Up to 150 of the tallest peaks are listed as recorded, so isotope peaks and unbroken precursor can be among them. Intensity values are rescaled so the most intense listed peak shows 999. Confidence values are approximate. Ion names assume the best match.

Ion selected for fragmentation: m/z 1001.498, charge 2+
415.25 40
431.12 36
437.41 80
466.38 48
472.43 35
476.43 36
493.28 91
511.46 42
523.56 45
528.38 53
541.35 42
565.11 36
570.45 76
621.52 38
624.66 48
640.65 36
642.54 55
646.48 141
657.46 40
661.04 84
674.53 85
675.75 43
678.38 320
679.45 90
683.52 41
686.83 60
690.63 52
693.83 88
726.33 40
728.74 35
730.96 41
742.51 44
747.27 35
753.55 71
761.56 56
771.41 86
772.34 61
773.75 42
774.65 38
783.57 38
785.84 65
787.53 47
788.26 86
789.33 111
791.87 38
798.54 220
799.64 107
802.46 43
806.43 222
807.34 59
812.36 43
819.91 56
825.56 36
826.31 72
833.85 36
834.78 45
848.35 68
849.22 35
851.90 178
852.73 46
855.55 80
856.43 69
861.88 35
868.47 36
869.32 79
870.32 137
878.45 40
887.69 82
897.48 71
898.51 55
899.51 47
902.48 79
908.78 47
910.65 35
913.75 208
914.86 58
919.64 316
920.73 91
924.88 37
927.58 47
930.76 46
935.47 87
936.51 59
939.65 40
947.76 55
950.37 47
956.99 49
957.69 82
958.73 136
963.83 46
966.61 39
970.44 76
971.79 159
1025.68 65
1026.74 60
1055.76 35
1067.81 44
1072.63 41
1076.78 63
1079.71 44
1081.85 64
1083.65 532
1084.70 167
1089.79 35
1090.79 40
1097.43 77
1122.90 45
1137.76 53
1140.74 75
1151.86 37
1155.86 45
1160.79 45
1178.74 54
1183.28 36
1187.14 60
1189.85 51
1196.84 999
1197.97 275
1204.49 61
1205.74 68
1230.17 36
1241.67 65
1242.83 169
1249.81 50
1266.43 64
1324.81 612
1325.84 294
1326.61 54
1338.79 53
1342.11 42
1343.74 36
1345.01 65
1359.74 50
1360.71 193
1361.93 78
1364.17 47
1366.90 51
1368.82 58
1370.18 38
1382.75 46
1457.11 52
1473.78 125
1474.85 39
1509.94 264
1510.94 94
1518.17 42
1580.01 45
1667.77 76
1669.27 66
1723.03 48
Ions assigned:
493.28	y5
678.38	y7
679.45	y7 iso1
789.33	y8-17
798.54	b7
799.64	b7 iso1
806.43	y8
807.34	y8 iso1
851.90	y16(2+)
887.69	y17(2+)
902.48	y9-17
913.75	b8
914.86	b8 iso1
919.64	y9
920.73	y9 iso1
1083.65	b10
1084.70	b10 iso1
1178.74	b11-18
1196.84	b11
1197.97	b11 iso1
1324.81	b12
1325.84	b12 iso1
1343.74	y13-17
1360.71	y13
1473.78	y14
1474.85	y14 iso1
1509.94	b14
1510.94	b14 iso1
Top hit: DIATQIRDGLLQGQSASDN
Probability correct: 0.99
PTMs: none | Chemical formula: C81H136N26O33 | Intensity explained: 46% | Backbone bonds with an ion: 10 of 18 | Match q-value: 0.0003 | Residues the ladder does not order: D1-I2, T4-Q5, G9-L10, G13-Q14, S15-N19

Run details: Organisms in this study: Triticum aestivum and [Pennisetum] glaucum subsp. monodii. Recorded for this sample: extract: total protein, SDS-PAGE pre-fractionated, in-gel tryptic digest. Digestion of the proteins employed trypsin. Mass spectrometer: LTQ Orbitrap Elite. Fragmentation method: CID. Fragment masses are of low resolution, good to about 0.5 m/z.